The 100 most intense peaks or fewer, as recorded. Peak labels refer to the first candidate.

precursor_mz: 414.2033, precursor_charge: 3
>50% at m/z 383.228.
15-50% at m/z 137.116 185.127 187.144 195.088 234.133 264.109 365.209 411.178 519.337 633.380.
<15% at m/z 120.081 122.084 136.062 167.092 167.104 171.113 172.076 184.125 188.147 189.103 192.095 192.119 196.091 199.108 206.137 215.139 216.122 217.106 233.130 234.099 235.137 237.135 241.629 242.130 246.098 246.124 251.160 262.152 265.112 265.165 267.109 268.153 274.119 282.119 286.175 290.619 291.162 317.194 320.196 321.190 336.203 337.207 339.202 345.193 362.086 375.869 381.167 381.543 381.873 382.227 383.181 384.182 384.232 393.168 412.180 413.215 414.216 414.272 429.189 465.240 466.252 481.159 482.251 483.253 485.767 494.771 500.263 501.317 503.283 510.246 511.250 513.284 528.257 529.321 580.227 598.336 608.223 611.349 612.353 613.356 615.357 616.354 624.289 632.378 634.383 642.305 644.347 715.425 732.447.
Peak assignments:
383.228 y3
411.178 b4-H3PO4
195.088 b2
185.127 y1
633.380 y5
264.109 b3-H3PO4
519.337 y4
286.175 y2
510.246 b5-H3PO4
120.081 imm(F)
192.119 y3(2+)
616.354 y5-NH3
384.232 y3 13C
412.180 b4-H3PO4 13C
580.227 a5
251.160 internal NK[+8.0142]
624.289 b6-H3PO4
608.223 b5
362.086 b3
503.283 y9-H3PO4(2+)
634.383 y5 13C
732.447 y6
199.108 internal PT
381.873 prec-H3PO4(3+) 13C
317.194 y5(2+)
167.092 a2
171.113 internal PT-CO
511.250 b5-H3PO4 13C
715.425 y6-NH3
381.543 prec-H3PO4(3+)
196.091 b2 13C
265.112 b3-H3PO4 13C
Assignment: HGS[+79.9663]FVNK[+8.0142]PTR[+10.0083] [99%]
Modifications: phosphorylation on S3, a heavy SILAC label on K7 and a heavy SILAC label on R10; Monoisotopic mass: 1239.5880 Da; Mass error: +0.0 ppm; Bond coverage: 8 of 9; Taxon: Homo sapiens; Observed mass: 1239.588 Da; Residues whose order the peaks leave open: H1-G2

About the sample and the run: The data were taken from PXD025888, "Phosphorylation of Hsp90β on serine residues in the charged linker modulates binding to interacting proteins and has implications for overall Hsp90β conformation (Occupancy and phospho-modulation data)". The sample material stems from Homo sapiens. The peptides were measured on Orbitrap Fusion.